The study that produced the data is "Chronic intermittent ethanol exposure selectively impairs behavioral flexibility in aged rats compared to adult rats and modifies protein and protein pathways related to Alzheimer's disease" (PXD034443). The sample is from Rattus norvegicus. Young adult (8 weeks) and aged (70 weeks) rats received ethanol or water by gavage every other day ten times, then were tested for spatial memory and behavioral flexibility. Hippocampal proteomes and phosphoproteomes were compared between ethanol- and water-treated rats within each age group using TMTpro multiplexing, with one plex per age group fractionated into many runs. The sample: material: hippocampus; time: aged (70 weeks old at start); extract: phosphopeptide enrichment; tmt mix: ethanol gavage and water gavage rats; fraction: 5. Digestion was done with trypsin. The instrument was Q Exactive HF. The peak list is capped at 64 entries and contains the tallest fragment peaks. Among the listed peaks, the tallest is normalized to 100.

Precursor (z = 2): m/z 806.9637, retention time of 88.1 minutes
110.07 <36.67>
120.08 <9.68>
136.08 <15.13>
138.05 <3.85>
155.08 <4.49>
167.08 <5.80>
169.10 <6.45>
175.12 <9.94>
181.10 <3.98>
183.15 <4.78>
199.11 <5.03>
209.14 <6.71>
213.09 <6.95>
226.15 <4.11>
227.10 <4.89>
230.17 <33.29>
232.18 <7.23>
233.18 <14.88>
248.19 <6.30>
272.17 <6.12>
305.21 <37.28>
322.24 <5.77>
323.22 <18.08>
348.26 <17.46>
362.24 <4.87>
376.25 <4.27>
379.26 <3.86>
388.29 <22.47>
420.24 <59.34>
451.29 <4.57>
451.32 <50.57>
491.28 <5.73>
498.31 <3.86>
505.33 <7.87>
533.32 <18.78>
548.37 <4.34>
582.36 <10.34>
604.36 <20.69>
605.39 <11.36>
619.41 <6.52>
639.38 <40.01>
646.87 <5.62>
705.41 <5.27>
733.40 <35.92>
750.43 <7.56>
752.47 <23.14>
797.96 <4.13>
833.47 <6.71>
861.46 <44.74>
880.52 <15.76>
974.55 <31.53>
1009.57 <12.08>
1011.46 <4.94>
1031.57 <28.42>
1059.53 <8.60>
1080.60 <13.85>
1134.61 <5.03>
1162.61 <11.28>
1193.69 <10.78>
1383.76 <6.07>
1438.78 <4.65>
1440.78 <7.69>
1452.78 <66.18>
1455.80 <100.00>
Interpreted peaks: tag ion at 305.21, b1 at 420.24, y1 at 451.32, a2 at 505.33, b2 at 533.32, y2 at 582.36, b3 at 604.36, y3 at 639.38, a4 at 705.41, b4 at 733.40, y4 at 752.47, precursor-H2O^2 at 797.96, a5 at 833.47, b5 at 861.46, y5 at 880.52, b6 at 974.55, y6 at 1009.57, b7 at 1031.57, y7 at 1080.60, a8 at 1134.61, b8 at 1162.61, y8 at 1193.69
Best candidate: (tmtpro)-DIAEQLGMK(tmtpro)
How sure: 99%
Lower-ranked matches: nothing close
Mods: a TMTpro tag on the N-terminus and a TMTpro tag on K9 | Monoisotopic mass: 1611.9151 Da | Intensity explained: 49% | Cleavages seen: 8 of 8 | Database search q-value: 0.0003 | Observed mass: 1611.913 Da